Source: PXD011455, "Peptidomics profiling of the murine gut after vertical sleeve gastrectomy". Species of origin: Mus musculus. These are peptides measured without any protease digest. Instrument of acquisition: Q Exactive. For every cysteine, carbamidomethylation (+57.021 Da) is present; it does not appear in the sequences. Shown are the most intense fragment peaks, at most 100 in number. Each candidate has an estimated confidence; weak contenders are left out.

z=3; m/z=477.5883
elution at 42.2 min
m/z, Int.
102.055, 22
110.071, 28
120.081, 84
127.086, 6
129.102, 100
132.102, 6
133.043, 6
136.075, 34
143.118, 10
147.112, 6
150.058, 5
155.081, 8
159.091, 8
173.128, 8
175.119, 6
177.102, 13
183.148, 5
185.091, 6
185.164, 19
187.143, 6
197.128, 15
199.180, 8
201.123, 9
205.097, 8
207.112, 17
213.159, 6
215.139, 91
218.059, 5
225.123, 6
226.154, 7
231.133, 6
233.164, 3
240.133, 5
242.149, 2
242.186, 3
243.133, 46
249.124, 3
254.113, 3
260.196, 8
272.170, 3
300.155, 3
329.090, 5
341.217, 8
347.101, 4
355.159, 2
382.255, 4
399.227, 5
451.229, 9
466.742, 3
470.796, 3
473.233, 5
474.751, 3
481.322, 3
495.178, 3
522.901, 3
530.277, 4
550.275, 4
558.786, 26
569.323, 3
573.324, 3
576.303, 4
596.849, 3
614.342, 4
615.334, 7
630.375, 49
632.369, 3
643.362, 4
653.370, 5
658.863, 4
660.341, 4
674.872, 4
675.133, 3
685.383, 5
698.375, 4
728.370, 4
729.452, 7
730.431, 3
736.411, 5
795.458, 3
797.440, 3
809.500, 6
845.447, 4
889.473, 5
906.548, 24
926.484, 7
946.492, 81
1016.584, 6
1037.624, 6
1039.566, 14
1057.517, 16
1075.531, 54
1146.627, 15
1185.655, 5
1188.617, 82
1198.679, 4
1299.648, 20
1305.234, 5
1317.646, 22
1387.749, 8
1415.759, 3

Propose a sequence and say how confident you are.
LELEGCVPRKVM - 99%

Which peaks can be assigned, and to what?
215.14: a2
1188.62: y10
946.49: y8
1075.53: y9
630.38: y5
243.13: b2
1317.65: y11
102.06: imm(E)
1299.65: y11-H2O
1057.52: y9-H2O
729.45: y6
225.12: b2-H2O
133.04: imm(C(cam))
150.06: y1
329.09: EGC-H2O internal
889.47: y7
382.26: PRK internal
347.10: EGC internal
249.12: y2
300.16: LEG internal
481.32: VPRK internal